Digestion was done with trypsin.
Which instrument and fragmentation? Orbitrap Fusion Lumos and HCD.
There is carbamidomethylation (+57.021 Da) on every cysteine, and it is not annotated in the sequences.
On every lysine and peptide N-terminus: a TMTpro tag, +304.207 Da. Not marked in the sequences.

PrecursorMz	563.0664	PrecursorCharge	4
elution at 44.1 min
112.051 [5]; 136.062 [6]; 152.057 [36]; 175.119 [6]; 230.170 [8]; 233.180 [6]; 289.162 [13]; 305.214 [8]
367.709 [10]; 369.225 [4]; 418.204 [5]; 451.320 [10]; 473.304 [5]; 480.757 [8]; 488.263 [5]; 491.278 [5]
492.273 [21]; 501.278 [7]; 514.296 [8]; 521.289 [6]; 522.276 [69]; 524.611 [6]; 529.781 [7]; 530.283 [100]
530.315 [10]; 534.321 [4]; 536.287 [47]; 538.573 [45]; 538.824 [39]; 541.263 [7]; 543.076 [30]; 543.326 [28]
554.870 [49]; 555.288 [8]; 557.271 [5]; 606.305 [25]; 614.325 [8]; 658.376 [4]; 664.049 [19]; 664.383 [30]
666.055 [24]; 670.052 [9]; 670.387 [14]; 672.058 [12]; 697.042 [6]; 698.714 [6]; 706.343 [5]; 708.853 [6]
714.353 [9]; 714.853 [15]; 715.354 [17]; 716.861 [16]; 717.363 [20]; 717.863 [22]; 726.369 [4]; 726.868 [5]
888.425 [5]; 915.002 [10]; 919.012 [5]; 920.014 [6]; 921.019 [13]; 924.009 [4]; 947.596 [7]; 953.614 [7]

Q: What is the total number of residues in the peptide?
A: Residue count: 11.

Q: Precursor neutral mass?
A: The value is 2248.236 Da, the product of (m/z − 1.00728) and 4.

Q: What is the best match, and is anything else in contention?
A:
1) SEGRPET(+79.97)PKQK - 98%

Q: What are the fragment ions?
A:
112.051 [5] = ?; 136.062 [6] = ?; 152.057 [36] = ?; 175.119 [6] = ?; 230.170 [8] = ?; 233.180 [6] = ?; 289.162 [13] = ?; 305.214 [8] = tag ion
367.709 [10] = b4++; 369.225 [4] = ?; 418.204 [5] = ?; 451.320 [10] = y1+; 473.304 [5] = ?; 480.757 [8] = b6++; 488.263 [5] = ?; 491.278 [5] = ?
492.273 [21] = ?; 501.278 [7] = ?; 514.296 [8] = ?; 521.289 [6] = b2+; 522.276 [69] = b7-H3PO4++; 524.611 [6] = ?; 529.781 [7] = ?; 530.283 [100] = ?
530.315 [10] = ?; 534.321 [4] = ?; 536.287 [47] = ?; 538.573 [45] = p-H3PO4++++; 538.824 [39] = p-H3PO4++++ M+1; 541.263 [7] = ?; 543.076 [30] = ?; 543.326 [28] = ?
554.870 [49] = y4++; 555.288 [8] = ?; 557.271 [5] = ?; 606.305 [25] = ?; 614.325 [8] = ?; 658.376 [4] = ?; 664.049 [19] = ?; 664.383 [30] = ?
666.055 [24] = ?; 670.052 [9] = ?; 670.387 [14] = ?; 672.058 [12] = ?; 697.042 [6] = ?; 698.714 [6] = ?; 706.343 [5] = ?; 708.853 [6] = ?
714.353 [9] = ?; 714.853 [15] = ?; 715.354 [17] = ?; 716.861 [16] = ?; 717.363 [20] = ?; 717.863 [22] = ?; 726.369 [4] = ?; 726.868 [5] = ?
888.425 [5] = ?; 915.002 [10] = ?; 919.012 [5] = ?; 920.014 [6] = ?; 921.019 [13] = ?; 924.009 [4] = ?; 947.596 [7] = ?; 953.614 [7] = ?

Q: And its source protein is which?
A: Nipped-B-like protein (Nipbl, Q6KCD5), residues 718 to 728.